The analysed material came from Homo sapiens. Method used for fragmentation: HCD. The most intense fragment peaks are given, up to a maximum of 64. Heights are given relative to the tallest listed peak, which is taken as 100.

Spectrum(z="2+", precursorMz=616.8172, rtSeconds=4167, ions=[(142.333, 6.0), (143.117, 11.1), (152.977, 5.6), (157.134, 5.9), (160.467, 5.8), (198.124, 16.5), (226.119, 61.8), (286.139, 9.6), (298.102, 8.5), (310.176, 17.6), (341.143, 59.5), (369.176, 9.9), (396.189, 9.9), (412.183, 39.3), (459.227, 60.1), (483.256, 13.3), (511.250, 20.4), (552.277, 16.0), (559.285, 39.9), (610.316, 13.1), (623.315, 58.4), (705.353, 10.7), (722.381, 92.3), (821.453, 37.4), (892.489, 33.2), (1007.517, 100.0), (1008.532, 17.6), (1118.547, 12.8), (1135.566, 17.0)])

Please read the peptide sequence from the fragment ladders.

Neutral precursor mass: 1231.620 Da, from m/z 616.8172 at charge 2+.

y series, reading in from the C-terminus, initial value water plus a proton (19.018):
y2 310.176: +291.158 = a gap (could be K + Y, in either order)
y4 552.277: +242.101 = a gap (could be N + Q, in either order)
y5 623.315: +71.038 = A
y6 722.381: +99.066 = V
y7 821.453: +99.072 = V
y8 892.489: +71.036 = A
y9 1007.517: +115.028 = D
y10 1135.566: +128.049 = Q
Gap between the last y ion and the whole peptide (MH+): 97.06 = P

b series, N-terminal residue first, counted from a proton (1.007):
b2 226.119: +225.112 = a gap (could be P + Q, in either order)
b3 341.143: +115.024 = D
b4 412.183: +71.040 = A
b5 511.250: +99.067 = V
b6 610.316: +99.066 = V

These singly charged ions give only part of the sequence: PQDAVVA[gap 242.101][gap 291.158].

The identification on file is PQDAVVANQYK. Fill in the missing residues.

Gap 242.101 -> NQ (242.102)
Gap 291.158 -> YK (291.158)
The peptide's calculated mass is 1231.620 Da.

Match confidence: 99%
Peak assignments: y2 at 310.176 | y4 at 552.277 | y5 at 623.315 | y6 at 722.381 | y7 at 821.453 | y8 at 892.489 | y9 at 1007.517 | y10 at 1135.566 | b2 at 226.119 | b3 at 341.143 | b4 at 412.183 | b5 at 511.250 | b6 at 610.316 | y6-NH3 at 705.353 | y10-NH3 at 1118.547 | y10-H2O^2 at 559.285 | a2 at 198.124 | a5 at 483.256 | DAV internal at 286.139